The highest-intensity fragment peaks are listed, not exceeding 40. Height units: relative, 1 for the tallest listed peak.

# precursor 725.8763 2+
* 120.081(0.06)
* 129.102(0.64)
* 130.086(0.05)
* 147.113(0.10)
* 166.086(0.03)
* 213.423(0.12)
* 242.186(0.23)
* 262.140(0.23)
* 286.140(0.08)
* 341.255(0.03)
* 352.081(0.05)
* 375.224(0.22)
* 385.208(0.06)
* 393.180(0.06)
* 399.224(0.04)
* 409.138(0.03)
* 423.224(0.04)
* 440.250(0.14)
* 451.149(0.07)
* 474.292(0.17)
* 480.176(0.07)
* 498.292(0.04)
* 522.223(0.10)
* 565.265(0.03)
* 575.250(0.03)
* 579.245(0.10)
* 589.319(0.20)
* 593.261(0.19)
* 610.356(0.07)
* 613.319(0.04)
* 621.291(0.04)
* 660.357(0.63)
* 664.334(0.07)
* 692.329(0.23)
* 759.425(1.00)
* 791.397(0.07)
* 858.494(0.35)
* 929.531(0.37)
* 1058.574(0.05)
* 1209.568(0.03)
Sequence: LKC(+47.98)EAVVADVLDK
Reliability: 90%
Runners-up: none in contention
Modified residues: trioxidation on C3
Molecular formula: C61H107N15O23S
Intensity explained: 89%
Cleavages seen: 11 of 12
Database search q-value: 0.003
Protein: Peroxisomal multifunctional enzyme type 2 (HSD17B4, P51659)
Location: 423-435
Precursor neutral mass: 1449.738 Da
Stretches of unproven order: L1-K2
Fragment assignments: y1-H2O at 129.102, y1-NH3 at 130.086, y1 at 147.113, b2 at 242.186, y2 at 262.140, int(VAD) at 286.140, int(C(+47.98)EA) at 352.081, y3 at 375.224, int(VVAD) at 385.208, b3 at 393.180, int(EAVV) at 399.224, int(KC(+47.98)E) at 409.138, int(C(+47.98)EAV) at 451.149, y4 at 474.292, int(KC(+47.98)EA) at 480.176, b4 at 522.223, a5 at 565.265, b5-H2O at 575.250, y5 at 589.319, b5 at 593.261, y6 at 660.357, a6 at 664.334, b6 at 692.329, y7 at 759.425, b7 at 791.397, y8 at 858.494, y9 at 929.531, y10 at 1058.574, y11 at 1209.568

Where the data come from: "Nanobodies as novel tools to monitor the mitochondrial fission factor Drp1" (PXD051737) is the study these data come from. Sample species: Homo sapiens. Recorded for this sample: strain: HEK293; material: cell lysate pull-down (bound fraction); extract: nanotrap immunoprecipitation. Proteolysis was carried out with trypsin. For these measurements the instrument was Q Exactive HF. Note that fragments of known charge are reported as if singly charged.